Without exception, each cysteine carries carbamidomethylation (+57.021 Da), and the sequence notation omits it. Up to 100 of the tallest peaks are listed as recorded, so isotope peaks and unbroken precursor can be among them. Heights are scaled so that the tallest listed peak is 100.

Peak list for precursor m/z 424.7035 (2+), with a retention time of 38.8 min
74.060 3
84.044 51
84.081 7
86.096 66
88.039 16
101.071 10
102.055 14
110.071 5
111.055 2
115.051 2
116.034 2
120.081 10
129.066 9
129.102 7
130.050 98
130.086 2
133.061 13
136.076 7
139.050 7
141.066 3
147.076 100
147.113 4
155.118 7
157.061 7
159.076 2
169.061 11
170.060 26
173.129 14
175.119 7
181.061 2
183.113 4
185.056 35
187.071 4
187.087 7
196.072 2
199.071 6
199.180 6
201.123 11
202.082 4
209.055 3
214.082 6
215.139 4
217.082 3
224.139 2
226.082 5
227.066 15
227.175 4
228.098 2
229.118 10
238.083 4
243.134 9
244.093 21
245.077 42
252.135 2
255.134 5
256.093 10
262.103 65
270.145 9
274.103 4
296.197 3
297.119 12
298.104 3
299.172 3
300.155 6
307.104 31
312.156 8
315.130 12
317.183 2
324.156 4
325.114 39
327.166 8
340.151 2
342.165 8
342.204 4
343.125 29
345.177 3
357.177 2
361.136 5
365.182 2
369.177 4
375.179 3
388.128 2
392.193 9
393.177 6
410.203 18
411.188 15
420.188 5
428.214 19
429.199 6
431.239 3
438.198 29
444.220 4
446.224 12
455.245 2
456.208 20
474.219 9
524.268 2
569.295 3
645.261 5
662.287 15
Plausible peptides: {"EGSSLLDQ": 0.99}
Error: +0.1 ppm
Matched intensity: 55%
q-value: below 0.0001
Species: Pisum sativum
Fragment ions: [(147.076, "y1"), (262.103, "y2"), (187.071, "b2"), (274.103, "b3"), (361.136, "b4"), (474.219, "b5"), (129.066, "y1-H2O"), (130.050, "y1-NH3"), (244.093, "y2-H2O"), (245.077, "y2-NH3"), (357.177, "y3-H2O"), (169.061, "b2-H2O"), (256.093, "b3-H2O"), (343.125, "b4-H2O"), (456.208, "b5-H2O"), (569.295, "b6-H2O"), (102.055, "a1"), (159.076, "a2"), (446.224, "a5"), (173.129, "int. SL-CO"), (183.113, "int. SL-H2O"), (199.180, "int. LL-CO"), (201.123, "int. SL"), (227.175, "int. LL"), (229.118, "int. LD"), (342.204, "int. LLD"), (345.177, "int. GSSL"), (84.044, "imm E-H2O"), (86.096, "imm L/I"), (88.039, "imm D"), (101.071, "imm Q")]

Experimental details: The biological source of the sample is Lathyrus oleraceus. Recorded for this sample: material: chloroplast membrane fraction; extract: sucrose gradient membrane fraction, in-gel tryptic digest. Cleaved with trypsin. Data acquired on Orbitrap Eclipse.